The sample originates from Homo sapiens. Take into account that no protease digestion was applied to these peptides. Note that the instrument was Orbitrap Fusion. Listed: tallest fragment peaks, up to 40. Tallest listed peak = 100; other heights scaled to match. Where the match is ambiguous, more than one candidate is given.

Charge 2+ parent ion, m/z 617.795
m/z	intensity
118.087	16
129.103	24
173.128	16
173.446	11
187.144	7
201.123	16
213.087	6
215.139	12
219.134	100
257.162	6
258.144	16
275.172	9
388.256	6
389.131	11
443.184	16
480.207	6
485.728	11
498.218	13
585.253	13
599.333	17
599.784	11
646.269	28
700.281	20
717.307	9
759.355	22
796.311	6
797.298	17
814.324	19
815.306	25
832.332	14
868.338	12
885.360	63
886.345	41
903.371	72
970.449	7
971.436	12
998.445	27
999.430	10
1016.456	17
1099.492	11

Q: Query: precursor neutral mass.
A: Multiplying (m/z − 1.00728) by 2 gives a neutral mass of 1233.575 Da.

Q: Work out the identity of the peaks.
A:
118.09,y1 +V
219.13,y2 +T
717.31,b6
832.33,b7 +D
903.37,b8 +A
1016.46,b9 +L
201.12,y2-H2O
498.22,b4-NH3
585.25,b5-NH3
700.28,b6-NH3
814.32,b7-H2O
815.31,b7-NH3
885.36,b8-H2O
886.35,b8-NH3
443.18,b8-H2O(2+)
998.45,b9-H2O
999.43,b9-NH3
1099.49,b10-H2O
187.14,internal LT-CO
215.14,internal LT
258.14,internal EK
389.13,internal SDDA

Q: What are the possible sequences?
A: QEKESDDALTV (high, 99%)

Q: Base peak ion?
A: m/z 219.134 = y2; the last 2 residues (TV), charge 1+.

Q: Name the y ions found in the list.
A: y1 and y2.